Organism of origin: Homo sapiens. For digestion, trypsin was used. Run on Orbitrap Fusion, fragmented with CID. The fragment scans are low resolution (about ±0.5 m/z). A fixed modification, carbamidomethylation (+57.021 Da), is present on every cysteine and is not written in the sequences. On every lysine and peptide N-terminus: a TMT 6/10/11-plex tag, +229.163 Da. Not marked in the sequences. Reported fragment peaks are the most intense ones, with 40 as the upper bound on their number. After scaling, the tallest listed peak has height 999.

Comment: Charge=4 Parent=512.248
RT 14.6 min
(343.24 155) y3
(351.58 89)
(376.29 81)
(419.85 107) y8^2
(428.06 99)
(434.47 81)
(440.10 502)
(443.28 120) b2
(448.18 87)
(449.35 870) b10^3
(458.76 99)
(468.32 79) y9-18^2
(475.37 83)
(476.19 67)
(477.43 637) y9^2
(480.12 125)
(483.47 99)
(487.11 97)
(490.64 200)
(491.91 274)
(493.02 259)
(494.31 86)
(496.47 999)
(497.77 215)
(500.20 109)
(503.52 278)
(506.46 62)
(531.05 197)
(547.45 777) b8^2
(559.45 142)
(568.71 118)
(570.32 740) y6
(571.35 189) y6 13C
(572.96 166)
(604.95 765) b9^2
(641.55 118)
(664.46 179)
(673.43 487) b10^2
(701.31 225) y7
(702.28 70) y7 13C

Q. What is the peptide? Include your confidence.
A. RGGTM(ox)ETDDHMGGIPAR
Reliability: very strong